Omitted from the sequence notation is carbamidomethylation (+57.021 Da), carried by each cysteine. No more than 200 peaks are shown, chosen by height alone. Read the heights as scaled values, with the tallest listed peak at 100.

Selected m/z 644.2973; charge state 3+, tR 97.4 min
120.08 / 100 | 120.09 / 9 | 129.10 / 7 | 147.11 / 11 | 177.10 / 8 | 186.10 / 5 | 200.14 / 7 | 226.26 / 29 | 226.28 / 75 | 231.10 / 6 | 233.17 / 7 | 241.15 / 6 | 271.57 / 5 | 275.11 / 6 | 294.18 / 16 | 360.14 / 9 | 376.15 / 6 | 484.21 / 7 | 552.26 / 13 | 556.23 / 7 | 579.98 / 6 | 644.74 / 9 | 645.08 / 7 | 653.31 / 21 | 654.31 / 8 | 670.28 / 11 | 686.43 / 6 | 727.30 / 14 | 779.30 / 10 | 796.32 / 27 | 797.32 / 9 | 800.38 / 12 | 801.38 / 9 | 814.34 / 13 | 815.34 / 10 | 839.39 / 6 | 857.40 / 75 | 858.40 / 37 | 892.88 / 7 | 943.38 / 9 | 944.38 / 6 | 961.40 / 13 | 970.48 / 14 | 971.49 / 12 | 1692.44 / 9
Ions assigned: 147.11 [y1 +K], 294.18 [y2 +F], 552.26 [y4 +EE], 653.31 [y5 +T], 800.38 [y6 +F], 857.40 [y7 +G], 970.48 [y8 +L], 484.21 [b5], 670.28 [b7 +AD], 727.30 [b8 +G], 814.34 [b9 +S], 961.40 [b10 +F], 129.10 [y1-H2O], 839.39 [y7-H2O], 796.32 [b9-H2O], 943.38 [b10-H2O], 231.10 [int(TE)], 360.14 [int(TEE)], 556.23 [int(PGSQAD)], 120.08 [imm(F)], 654.31 [y5 isotope], 797.32 [b9-H2O isotope], 801.38 [y6 isotope], 815.34 [b9 isotope], 858.40 [y7 isotope], 971.49 [y8 isotope]
Top hit: NPGSQADGSFLGFTEEFK [95%]
Mods: none | Monoisotopic mass: 1929.8745 Da | Share of listed intensity explained: 68% | Backbone bonds with an ion: 11 of 17 | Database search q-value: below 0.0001 | Observed mass: 1929.870 Da

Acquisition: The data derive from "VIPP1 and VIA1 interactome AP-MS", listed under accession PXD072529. Organisms in this study: Synechocystis sp. PCC 6803 and Chlamydomonas reinhardtii. The study identifies interaction partners of the chloroplast protein VIA1 and the thylakoid remodelling factor VIPP1, using FLAG and anti-VIPP1 co-immunoprecipitation with mass spectrometry in Chlamydomonas reinhardtii under standard and high light, in wild type and via1 backgrounds, with bead-only or untagged controls. A FLAG IP of a tagged VIA1 ortholog in Synechocystis sp. PCC 6803 tests conservation. Recorded for this sample: extract: co-immunoprecipitation eluate, in-gel trypsin digest. Proteolytic enzyme: trypsin. Method used for fragmentation: HCD.